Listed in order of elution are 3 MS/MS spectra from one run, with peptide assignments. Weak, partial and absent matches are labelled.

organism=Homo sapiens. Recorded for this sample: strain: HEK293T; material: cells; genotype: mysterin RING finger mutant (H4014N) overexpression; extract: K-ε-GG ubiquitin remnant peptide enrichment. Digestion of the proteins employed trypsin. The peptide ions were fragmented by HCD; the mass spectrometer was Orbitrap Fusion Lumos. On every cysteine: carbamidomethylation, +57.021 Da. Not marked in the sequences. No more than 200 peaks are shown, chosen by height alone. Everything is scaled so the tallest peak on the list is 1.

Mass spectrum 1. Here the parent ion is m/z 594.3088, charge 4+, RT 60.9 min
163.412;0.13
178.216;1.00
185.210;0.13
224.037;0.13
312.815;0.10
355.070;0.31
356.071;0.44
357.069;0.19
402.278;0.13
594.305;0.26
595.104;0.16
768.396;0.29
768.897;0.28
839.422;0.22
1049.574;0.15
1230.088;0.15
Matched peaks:
b7 768.40
b8 +A 839.42
precursor++++ 594.31
Candidate: QLQQAQAAGAEQEVEK[+114.0429]FTKR, less likely, 30%; or QLQQAQAAGAEQEVEKFTK[+114.0429]R, less likely, 30%; or another sequence or form, about even, 40%
Same sequence; the site is what is uncertain.

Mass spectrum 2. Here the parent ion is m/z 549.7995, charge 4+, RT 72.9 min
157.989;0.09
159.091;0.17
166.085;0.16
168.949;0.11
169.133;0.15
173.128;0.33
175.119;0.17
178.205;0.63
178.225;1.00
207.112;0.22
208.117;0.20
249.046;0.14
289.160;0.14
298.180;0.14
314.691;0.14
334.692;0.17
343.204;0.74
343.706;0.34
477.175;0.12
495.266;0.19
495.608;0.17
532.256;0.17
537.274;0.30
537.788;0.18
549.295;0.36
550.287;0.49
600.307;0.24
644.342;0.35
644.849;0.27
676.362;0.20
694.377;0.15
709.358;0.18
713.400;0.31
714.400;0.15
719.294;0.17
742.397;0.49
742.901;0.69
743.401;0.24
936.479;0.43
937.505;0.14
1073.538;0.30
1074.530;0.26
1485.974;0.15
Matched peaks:
y1 +R 175.12
y5 709.36
y7 +NL 936.48
y8 +H 1073.54
y8++ 537.27
y10++ +TI 644.34
y12++ +PV 742.40
y12+++ 495.27
b5 600.31
b6 +I 713.40
y10++ isotope 644.85
b6 isotope 714.40
y12++ isotope 742.90
y12++ 2nd isotope 743.40
Candidate: K[+114.0429]GGKDIPVTIHNLEEYLR, about even, 50%; or KGGK[+114.0429]DIPVTIHNLEEYLR, about even, 40%
Same sequence; the site is what is uncertain.
Protein's organism: Homo sapiens

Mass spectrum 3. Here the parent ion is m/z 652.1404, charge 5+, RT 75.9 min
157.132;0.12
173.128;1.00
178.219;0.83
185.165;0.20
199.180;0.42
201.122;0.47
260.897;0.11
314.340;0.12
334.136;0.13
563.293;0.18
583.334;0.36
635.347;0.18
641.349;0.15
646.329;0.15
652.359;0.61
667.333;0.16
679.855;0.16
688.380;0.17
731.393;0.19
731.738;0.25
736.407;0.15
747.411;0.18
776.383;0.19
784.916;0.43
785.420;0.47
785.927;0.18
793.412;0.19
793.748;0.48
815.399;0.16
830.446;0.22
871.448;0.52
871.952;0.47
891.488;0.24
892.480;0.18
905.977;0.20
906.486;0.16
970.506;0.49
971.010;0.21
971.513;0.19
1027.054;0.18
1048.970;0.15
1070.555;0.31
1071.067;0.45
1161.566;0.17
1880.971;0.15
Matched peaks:
y5 583.33
y13++ 679.86
y15++ +PI 784.92
y16++ +K[+114.0429] 905.98
y17++ +E 970.51
y18++ +I 1027.05
y19++ +S 1070.56
b2 +SI 201.12
y7-NH3 736.41
b8-H2O 815.40
b17-H2O 1880.97
a2 173.13
int. FGE 334.14
y15++ isotope 785.42
y15++ 2nd isotope 785.93
y16++ isotope 906.49
y17++ isotope 971.01
y17++ 2nd isotope 971.51
Candidate: SIFGEDALANVSIEK[+114.0429]PIHQGPDAAVTGHIR, highly likely, 90%
Protein's organism: Homo sapiens